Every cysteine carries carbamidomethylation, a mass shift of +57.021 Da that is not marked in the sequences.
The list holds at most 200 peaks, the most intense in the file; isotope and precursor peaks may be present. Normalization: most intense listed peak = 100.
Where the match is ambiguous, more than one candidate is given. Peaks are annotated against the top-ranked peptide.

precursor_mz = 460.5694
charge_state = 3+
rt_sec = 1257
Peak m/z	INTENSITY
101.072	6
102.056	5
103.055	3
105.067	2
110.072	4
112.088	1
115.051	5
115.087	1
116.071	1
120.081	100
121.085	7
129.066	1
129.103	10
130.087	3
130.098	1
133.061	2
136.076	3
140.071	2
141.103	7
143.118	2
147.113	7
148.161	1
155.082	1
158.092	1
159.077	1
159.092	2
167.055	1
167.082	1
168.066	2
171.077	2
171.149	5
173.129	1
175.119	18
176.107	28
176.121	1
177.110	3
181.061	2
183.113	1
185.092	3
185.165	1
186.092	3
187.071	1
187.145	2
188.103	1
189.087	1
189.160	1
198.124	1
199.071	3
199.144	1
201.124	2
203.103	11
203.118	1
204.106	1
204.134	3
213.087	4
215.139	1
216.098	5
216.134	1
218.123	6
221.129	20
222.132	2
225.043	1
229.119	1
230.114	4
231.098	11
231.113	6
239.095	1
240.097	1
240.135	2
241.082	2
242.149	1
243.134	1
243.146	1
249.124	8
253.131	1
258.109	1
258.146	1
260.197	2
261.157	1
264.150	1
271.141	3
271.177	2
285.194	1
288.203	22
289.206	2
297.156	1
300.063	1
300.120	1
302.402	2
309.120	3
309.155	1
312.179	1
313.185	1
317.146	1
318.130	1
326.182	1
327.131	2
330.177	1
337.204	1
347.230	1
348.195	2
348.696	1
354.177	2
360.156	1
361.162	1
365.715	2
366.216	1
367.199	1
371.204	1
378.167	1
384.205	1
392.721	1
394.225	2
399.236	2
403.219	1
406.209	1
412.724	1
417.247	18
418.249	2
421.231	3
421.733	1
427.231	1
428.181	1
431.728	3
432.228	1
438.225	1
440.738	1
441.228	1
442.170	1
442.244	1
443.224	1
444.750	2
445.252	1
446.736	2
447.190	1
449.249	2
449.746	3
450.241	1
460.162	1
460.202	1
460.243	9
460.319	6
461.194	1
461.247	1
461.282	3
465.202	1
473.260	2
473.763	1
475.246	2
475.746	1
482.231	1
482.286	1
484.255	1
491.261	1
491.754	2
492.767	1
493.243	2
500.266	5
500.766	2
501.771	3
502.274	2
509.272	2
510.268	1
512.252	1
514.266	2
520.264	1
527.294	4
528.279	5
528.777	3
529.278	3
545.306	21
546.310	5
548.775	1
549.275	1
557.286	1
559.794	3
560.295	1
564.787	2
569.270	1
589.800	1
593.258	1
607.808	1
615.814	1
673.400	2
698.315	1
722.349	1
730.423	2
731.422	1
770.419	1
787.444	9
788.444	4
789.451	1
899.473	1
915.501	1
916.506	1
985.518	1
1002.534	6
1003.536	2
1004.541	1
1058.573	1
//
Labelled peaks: 175.12 = y1; 288.20 = y2; 417.25 = y3; 545.31 = y4; 787.44 = y5; 394.23 = y5++; 915.50 = y6; 1002.53 = y7; 501.77 = y7++; 249.12 = b2; 378.17 = b3; 465.20 = b4; 593.26 = b5; 482.23 = b7++; 158.09 = y1-NH3; 271.18 = y2-NH3; 399.24 = y3-H2O; 527.29 = y4-H2O; 528.28 = y4-NH3; 264.15 = y4-H2O++; 770.42 = y5-NH3; 449.25 = y6-H2O++; 449.75 = y6-NH3++; 492.77 = y7-H2O++; 557.29 = y8-H2O++; 607.81 = y9-H2O++; 231.11 = b2-H2O; 360.16 = b3-H2O; 447.19 = b4-H2O; 221.13 = a2; 188.10 = SQ-CO internal; 203.10 = TE-CO internal; 213.09 = TE-H2O internal; 215.14 = EL-CO internal; 216.10 = SQ internal; 230.11 = QE-CO internal; 231.10 = TE internal; 240.10 = QE-H2O internal; 243.13 = EL internal; 258.11 = QE internal; 300.12 = TES-H2O internal; 318.13 = TES internal; 371.20 = QK(gg) internal; 101.07 = Imm-Q; 102.06 = Imm-E; 112.09 = Imm-R-NH3; 120.08 = Imm-F; 121.09 = Imm-F iso1; 176.12 = y1 iso1; 204.11 = TE-CO internal iso1; 222.13 = a2 iso1; 289.21 = y2 iso1; 361.16 = b3-H2O iso1; 418.25 = y3 iso1; 502.27 = y7++ iso1; 529.28 = y4-NH3 iso1; 546.31 = y4 iso1; 788.44 = y5 iso1; 789.45 = y5 iso2; 916.51 = y6 iso1; 1003.54 = y7 iso1; 1004.54 = y7 iso2
Proposed sequence: FTESQK(gg)QELR (0.99)
Modifications: a diglycine remnant of ubiquitin on K6
Formula: C58H94N18O21
Matched intensity: 56%
Cleavages seen: 8 of 9
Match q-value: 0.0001
Source protein: Period circadian protein homolog 2 (PER2, O15055)
Residues: 1179-1188
Order not fixed by the main ion series: F1-T2

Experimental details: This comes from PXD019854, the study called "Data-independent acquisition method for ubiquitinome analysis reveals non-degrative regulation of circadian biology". The sample analysed here came from Homo sapiens. Lysis in SDC buffer, reduction/alkylation, trypsin/LysC digestion; basic reversed-phase fractionation into 96 fractions concatenated into pools; K-ε-GG antibody diGly enrichment; nanoLC (50 cm C18) on Q Exactive HF-X, DDA Top12 HCD for library. Sample details: strain: U2OS; material: cells; treatment: MG132 (proteasome inhibitor); dose: 10 µM; time: 4 h; medium: DMEM with 10% fetal bovine serum; extract: diGly (K-ε-GG) antibody enrichment; fraction: pool P2. The enzyme used for digestion was trypsin. Ion dissociation was performed by HCD.